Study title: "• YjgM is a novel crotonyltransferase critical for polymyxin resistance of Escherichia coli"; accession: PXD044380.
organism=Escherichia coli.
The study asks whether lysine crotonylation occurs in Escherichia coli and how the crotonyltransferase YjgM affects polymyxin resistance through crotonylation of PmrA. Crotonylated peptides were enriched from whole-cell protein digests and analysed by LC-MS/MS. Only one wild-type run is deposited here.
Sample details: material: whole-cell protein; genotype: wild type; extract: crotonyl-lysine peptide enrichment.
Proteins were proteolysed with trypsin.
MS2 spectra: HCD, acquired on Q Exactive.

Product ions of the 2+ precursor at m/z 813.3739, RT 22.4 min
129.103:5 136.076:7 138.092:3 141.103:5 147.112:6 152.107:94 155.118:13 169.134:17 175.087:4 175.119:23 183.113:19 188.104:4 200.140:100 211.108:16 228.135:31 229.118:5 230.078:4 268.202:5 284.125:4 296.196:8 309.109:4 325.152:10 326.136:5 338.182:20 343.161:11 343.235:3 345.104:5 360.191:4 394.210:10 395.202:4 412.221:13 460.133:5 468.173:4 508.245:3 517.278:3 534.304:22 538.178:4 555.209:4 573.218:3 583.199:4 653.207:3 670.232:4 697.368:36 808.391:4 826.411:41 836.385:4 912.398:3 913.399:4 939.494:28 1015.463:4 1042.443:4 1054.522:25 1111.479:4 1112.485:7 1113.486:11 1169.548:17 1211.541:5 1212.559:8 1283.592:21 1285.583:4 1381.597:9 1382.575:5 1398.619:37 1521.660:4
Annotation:
y1+ +R 175.12
y2+ +Y 338.18
y3+ +K[+68.0262] 534.30
y4+ +Y 697.37
y5+ +E 826.41
y6+ +I 939.49
y7+ +D 1054.52
y8+ +D 1169.55
y9+ +N 1283.59
y10+ +D 1398.62
b2+ +NL 228.14
b3+ +D 343.16
y3-NH3+ 517.28
y10-NH3+ 1381.60
b2-NH3+ 211.11
b3-H2O+ 325.15
b3-NH3+ 326.14
b5-NH3+ 555.21
b6-NH3+ 670.23
a2+ 200.14
LD internal 229.12
DN internal 230.08
DND internal 345.10
YK[+68.0262] internal 360.19
DNDD internal 460.13
Imm-Y 136.08
Suggested sequence: NLDNDDIEYK[+68.0262]YR
P(correct): 99%
Mods: crotonylation on K10
Elemental formula: C71H104N18O26
Calculated monoisotopic mass: 1624.7369 Da
Precursor mass error: -2.3 ppm
Explained intensity: 61%
From protein: Proline--tRNA ligase (proS, Q8X8W2)
Precursor neutral mass: 1624.733 Da